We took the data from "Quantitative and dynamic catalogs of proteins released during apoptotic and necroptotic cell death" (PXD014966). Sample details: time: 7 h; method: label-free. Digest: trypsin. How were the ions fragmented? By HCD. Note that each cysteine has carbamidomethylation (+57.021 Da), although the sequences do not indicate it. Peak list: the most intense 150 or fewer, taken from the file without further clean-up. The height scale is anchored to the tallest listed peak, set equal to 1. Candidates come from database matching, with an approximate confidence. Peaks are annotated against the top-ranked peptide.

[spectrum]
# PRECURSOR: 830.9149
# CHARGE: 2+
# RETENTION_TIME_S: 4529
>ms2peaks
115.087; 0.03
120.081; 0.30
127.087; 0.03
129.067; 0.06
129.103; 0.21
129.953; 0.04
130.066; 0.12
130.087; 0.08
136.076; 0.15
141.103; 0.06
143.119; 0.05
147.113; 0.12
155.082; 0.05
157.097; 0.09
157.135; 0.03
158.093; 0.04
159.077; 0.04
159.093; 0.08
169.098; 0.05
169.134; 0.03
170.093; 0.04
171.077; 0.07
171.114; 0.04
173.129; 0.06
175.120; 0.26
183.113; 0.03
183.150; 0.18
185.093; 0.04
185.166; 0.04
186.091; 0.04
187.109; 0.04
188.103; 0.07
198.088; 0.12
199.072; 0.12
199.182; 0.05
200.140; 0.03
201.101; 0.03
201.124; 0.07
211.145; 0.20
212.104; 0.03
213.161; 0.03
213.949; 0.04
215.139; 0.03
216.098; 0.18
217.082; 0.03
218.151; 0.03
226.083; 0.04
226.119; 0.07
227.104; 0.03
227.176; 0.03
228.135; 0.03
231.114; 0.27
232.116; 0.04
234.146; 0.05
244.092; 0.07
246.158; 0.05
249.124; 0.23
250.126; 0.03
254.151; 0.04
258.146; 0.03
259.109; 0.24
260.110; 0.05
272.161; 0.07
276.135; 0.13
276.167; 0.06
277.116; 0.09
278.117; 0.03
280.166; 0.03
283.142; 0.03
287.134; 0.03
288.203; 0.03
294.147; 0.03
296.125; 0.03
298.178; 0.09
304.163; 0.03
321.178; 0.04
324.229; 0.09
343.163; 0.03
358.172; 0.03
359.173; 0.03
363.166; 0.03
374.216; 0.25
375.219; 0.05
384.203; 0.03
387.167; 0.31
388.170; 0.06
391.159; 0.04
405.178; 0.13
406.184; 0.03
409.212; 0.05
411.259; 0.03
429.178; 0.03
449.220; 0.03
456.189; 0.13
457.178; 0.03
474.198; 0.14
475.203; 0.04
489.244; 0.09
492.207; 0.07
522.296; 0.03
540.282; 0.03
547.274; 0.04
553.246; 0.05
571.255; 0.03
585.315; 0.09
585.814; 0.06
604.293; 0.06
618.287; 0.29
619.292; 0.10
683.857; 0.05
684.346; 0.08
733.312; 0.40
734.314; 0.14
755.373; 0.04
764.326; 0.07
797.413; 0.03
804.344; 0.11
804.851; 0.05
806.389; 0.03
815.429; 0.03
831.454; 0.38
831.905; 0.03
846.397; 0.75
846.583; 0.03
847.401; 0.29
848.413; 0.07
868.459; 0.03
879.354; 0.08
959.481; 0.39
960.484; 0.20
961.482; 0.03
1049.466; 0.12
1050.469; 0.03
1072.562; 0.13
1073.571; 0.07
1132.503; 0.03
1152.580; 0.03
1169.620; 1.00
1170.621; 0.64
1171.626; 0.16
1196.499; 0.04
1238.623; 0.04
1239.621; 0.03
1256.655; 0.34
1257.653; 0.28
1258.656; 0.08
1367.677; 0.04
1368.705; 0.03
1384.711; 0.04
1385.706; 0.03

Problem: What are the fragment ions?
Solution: 1169.620 [y10+], 846.397 [y7+], 1170.621 [y10+ 13C], 733.312 [y6+], 959.481 [y8+], 1256.655 [y11+], 387.167 [b3-H2O+], 120.081 [imm F], 618.287 [y5+], 847.401 [y7+ 13C], 1257.653 [y11+ 13C], 175.120 [y1+], 374.216 [y3+], 259.109 [b2-H2O+], 249.124 [a2+], 211.145 [internal-PL], 960.484 [y8+ 13C], 183.150 [internal-PL-CO], 216.098 [internal-QS], 1171.626 [y10+ 13C2], 734.314 [y6+ 13C], 474.198 [b4-H2O+], 405.178 [b3+], 276.135 [internal-FQ], 1072.562 [y9+], 198.088 [internal-QS-H2O], 619.292 [y5+ 13C], 489.244 [y4+], 585.315 [y10++], 324.229 [internal-PLI], 157.097 [internal-SP-CO], 277.116 [b2+], 298.178 [internal-SPL], 684.346 [b6-H2O+], 1258.656 [y11+ 13C2], 1073.571 [y9+ 13C], 244.092 [internal-DQ], 492.207 [b4+], 188.103 [internal-QS-CO], 585.814 [y10++ 13C], 388.170 [b3-H2O+ 13C], 260.110 [b2-H2O+ 13C], 246.158 [y2+], 683.857 [y12-H2O++], 199.182 [internal-LI-CO], 375.219 [y3+ 13C], 185.093 [internal-SP], 1384.711 [y12+], 475.203 [b4-H2O+ 13C], 158.093 [y1-NH3+], 1367.677 [y12-NH3+], 961.482 [y8+ 13C2], 278.117 [b2+ 13C], 280.166 [internal-SPL-H2O], 411.259 [internal-SPLI], 571.255 [b5-H2O+], 250.126 [a2+ 13C], 1152.580 [y10-NH3+], 227.176 [internal-LI], 406.184 [b3+ 13C], 815.429 [b7+], 363.166 [internal-FQS], 797.413 [b7-H2O+], 1385.706 [y12+ 13C]

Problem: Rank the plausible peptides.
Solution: EFQSPLILDEDQAR (0.99)

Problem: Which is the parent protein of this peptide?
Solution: UDP-N-acetylhexosamine pyrophosphorylase-like protein 1 (UAP1L1, Q3KQV9), residues 487 to 500.

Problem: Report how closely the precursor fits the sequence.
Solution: The calculated value is m/z 830.9125, and the resulting error is +2.9 ppm.